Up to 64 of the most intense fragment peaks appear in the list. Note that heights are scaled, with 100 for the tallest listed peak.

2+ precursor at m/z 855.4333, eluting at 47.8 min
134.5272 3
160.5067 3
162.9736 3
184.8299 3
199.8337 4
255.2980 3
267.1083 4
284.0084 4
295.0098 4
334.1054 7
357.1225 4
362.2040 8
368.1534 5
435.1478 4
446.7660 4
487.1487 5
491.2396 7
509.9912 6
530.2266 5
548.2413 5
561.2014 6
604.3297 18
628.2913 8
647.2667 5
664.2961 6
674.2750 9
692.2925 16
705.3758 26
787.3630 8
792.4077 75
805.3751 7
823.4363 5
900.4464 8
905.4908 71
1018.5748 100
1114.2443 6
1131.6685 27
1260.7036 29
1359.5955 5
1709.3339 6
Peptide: GSTGM[Oxidation]EILLSTLENTK
Conf.: firm
Chemical formula: C71H124N18O28S | Share of listed intensity explained: 83% | Cleavages seen: 9 of 15 | From protein: Cytosolic carboxypeptidase 1 (AGTPBP1, Q9UPW5) | Taxon: Homo sapiens | Residues the ladder does not order: G1-M5, N14-K16
Labelled peaks:
1018.5748 → y9
792.4077 → y7
905.4908 → y8
1260.7036 → y11
1131.6685 → y10
705.3758 → y6
604.3297 → y5
692.2925 → b7
674.2750 → b7-H2O
362.2040 → y3
787.3630 → b8-H2O
628.2913 → b7-CH4SO
900.4464 → b9-H2O
334.1054 → int(GM[Oxidation]E)
805.3751 → b8
491.2396 → y4
664.2961 → a7
561.2014 → b6-H2O
823.4363 → prec-CH4SO 2+

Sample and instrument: Sample organism: Homo sapiens. For digestion, trypsin was used. Fragmentation | HCD.